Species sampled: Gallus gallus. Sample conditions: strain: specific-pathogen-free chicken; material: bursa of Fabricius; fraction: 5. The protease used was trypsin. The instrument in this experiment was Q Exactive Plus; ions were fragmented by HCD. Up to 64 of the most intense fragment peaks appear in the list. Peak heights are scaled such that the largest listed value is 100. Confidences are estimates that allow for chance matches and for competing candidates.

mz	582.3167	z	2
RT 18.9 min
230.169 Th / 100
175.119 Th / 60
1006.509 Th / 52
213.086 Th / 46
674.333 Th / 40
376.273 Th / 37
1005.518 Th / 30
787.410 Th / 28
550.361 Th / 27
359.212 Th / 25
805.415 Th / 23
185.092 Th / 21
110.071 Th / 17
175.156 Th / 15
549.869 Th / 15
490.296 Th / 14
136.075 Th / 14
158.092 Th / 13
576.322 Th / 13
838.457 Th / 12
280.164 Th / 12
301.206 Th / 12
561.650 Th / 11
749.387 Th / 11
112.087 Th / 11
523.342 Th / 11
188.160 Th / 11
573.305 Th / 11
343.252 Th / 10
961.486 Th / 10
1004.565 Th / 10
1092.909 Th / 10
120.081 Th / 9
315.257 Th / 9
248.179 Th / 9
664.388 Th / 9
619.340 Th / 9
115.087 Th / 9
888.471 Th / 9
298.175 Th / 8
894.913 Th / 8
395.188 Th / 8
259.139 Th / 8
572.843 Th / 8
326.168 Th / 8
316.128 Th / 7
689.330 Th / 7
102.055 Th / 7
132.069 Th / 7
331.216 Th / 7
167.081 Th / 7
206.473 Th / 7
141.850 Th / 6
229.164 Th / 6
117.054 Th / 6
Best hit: [TMT6plex]-EWEITTR
Match probability: 0.99
Other candidates: none in contention
Intensity explained: 40%; Cleavages seen: 6 of 6; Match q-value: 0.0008; Observed mass: 1162.619 Da; Order not fixed by the main ion series: none
What each peak is: 102.055: Imm-E; 112.087: Imm-R-NH3; 158.092: y1-NH3; 175.119: y1; 230.169: cleaved tag; 259.139: y2-NH3; 331.216: a1; 359.212: b1; 490.296: y4; 573.305: p-H2O^2; 619.340: y5; 674.333: b3; 787.410: b4; 805.415: y6; 888.471: b5